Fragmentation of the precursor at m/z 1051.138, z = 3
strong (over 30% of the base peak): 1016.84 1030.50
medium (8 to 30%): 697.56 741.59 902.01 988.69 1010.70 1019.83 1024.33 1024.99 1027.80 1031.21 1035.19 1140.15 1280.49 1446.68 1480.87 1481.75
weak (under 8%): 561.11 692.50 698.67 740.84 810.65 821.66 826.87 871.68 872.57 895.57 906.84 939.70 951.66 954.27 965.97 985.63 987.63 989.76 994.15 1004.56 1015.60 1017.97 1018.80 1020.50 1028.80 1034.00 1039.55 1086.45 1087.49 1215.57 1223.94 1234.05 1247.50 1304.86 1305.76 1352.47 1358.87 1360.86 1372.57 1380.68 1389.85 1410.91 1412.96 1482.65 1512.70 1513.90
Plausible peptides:
1. [+229.1629]-VM[+15.9949]GIVENMSGFTC[+57.0215]PHC[+57.0215]TEC[+57.0215]TSVFSR	moderate, 65%
2. [+229.1629]-VMGIVENM[+15.9949]SGFTC[+57.0215]PHC[+57.0215]TEC[+57.0215]TSVFSR	very weak, 25%
The site of the modification is ambiguous.
Species: Homo sapiens
Matched peaks (best match): 740.84: y12^2+, 985.63: y8, 988.69: b7, 989.76: b7 isotope, 1016.84: y17^2+, 1024.33: b16-18^2+, 1086.45: y9

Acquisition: The sample is from Homo sapiens. The sample: run type: fraction series; strain: Jurkat; material: cells; health: T-cell acute lymphoblastic leukemia cell line; time: 4 hours; tmt channels: vehicle (DMSO) x3, ALV1 1 µM, ALV2 1 µM; fraction: 8. Digest: trypsin. How were the spectra acquired? On Orbitrap Fusion Lumos, using CID. The fragment scans are low resolution (about ±0.5 m/z).